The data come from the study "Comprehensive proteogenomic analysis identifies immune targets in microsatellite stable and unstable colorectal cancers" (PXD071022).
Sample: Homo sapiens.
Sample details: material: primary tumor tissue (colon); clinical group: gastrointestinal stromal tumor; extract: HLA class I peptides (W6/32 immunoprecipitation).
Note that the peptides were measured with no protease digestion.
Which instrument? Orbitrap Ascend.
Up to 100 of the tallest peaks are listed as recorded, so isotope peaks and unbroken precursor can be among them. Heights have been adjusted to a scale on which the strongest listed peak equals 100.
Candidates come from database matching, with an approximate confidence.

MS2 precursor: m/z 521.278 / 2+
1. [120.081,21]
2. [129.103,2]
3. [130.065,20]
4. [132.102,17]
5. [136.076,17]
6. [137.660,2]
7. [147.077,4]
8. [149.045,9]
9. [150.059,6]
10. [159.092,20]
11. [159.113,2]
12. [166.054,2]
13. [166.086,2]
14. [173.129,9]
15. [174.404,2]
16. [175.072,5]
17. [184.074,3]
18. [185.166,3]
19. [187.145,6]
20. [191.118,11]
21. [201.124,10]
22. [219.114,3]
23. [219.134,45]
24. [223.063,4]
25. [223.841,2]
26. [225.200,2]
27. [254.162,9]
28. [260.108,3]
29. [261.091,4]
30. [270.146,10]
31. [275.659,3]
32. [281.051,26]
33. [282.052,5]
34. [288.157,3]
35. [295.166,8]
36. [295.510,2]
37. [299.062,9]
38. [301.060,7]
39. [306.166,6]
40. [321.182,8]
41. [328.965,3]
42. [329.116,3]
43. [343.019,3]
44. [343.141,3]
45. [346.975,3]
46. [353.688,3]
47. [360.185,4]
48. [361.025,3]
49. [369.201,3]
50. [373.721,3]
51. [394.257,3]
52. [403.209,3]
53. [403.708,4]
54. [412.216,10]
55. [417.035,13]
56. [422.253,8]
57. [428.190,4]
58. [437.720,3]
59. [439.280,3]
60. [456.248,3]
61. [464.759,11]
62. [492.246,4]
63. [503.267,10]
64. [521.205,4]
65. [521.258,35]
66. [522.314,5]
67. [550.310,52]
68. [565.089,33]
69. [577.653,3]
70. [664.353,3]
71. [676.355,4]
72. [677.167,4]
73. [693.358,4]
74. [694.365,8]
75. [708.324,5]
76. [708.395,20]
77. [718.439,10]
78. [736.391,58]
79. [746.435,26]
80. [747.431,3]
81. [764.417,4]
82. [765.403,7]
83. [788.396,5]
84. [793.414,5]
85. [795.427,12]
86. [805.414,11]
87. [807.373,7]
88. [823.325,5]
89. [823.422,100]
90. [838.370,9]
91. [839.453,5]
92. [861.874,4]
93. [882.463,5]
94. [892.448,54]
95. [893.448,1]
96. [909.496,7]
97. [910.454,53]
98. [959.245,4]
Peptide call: RPPAQWSSL
Estimated confidence: 99%
Chemical formula: C47H72N14O13
Cleavages seen: 6 of 8
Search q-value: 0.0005
Source protein: Spondin-2 (SPON2, Q9BUD6)
Protein positions: 64-72
Taxon: Homo sapiens
Residues whose order the peaks leave open: R1-P2, P3-A4
Peak labels:
  132.102 y1
  147.077 int. SS-28
  159.092 imm W
  175.072 int. SS
  201.124 y2-18
  219.134 y2
  254.162 b2
  275.659 b5^2
  288.157 y3-18
  306.166 y3
  360.185 b6-17^2
  394.257 a4
  403.209 b7-18^2
  412.216 b7^2
  422.253 b4
  492.246 y4
  522.314 a5
  550.310 b5
  708.395 a6
  736.391 b6
  788.396 y7
  795.427 a7
  805.414 b7-18
  823.422 b7
  882.463 a8
  892.448 b8-18
  893.448 b8-18+i
  910.454 b8